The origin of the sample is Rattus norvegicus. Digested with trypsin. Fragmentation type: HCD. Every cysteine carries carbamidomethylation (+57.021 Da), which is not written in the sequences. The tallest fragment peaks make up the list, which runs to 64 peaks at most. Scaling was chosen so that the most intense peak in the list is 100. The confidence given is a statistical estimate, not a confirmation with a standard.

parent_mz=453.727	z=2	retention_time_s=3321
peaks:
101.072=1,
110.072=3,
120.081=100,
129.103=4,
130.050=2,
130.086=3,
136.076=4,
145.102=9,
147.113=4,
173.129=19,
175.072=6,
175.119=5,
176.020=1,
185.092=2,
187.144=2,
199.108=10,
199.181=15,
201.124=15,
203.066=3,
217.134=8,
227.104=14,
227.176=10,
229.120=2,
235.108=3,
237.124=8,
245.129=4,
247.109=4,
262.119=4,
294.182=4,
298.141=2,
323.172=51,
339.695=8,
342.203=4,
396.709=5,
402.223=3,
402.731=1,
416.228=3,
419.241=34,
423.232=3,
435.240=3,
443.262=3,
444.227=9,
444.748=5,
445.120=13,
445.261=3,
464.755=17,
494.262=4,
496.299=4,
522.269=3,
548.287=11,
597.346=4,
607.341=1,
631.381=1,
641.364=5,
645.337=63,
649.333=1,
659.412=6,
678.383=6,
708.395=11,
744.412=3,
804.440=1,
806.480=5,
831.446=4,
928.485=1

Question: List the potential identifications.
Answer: NFPEFPR
Match confidence: near certain

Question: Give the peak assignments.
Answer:
120.081 → F immonium
175.119 → y1
199.108 → internal PE-CO
217.134 → internal FP-CO
227.104 → internal PE
245.129 → internal FP
262.119 → b2
323.172 → y5 2+
396.709 → y6 2+
419.241 → y3
548.287 → y4
645.337 → y5

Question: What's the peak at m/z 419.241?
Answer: m/z 419.241 is labelled y3, which refers to the last 3 residues (FPR), charge 1+.